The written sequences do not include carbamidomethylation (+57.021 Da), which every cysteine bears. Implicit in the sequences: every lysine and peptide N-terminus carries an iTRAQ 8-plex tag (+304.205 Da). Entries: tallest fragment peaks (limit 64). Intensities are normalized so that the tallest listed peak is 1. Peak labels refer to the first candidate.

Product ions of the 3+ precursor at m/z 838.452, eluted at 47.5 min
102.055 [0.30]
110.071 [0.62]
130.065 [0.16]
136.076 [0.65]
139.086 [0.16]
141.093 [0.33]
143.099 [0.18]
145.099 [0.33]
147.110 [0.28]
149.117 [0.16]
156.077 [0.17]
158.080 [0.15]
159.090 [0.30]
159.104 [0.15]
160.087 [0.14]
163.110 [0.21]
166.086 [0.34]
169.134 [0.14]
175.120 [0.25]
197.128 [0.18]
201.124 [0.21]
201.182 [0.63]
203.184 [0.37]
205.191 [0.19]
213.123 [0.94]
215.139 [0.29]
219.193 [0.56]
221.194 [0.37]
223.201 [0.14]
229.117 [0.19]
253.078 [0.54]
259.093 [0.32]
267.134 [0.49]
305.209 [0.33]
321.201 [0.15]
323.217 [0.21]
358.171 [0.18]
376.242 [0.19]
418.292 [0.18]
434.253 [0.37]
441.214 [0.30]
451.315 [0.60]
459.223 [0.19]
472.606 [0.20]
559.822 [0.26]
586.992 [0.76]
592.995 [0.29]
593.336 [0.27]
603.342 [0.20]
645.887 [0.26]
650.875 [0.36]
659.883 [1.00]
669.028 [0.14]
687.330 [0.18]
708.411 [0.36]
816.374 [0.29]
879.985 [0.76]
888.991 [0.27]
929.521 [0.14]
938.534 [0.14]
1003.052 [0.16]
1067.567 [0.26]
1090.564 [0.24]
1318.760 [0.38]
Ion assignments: 102.055 is immonium E, 110.071 is immonium H, 136.076 is immonium Y, 166.086 is y1, 267.134 is y2, 434.253 is b1, 459.223 is int. PPYT, 559.822 is b4^2+, 603.342 is b5^2+, 650.875 is b6-18^2+, 659.883 is b6^2+, 687.330 is int. PPYTVE, 708.411 is b7^2+, 879.985 is b10-18^2+, 888.991 is b10^2+, 929.521 is b11-18^2+, 938.534 is b11^2+, 1003.052 is b12^2+, 1067.567 is b13^2+, 1318.760 is b6
Ranking:
  EHKDSLPPYTVEELTF (very high, 99%)
PTMs: only the fixed ones; Intensity explained: 37%; Residues whose order the peaks leave open: H2-D4, P8-T10

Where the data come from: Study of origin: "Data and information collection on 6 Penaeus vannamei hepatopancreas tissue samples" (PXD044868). The sample originates from Penaeus vannamei. Conditions of this sample: material: hepatopancreas; treatment: white spot syndrome virus infection; time: 12 h post infection. enzyme=trypsin. Instrument = Q Exactive HF.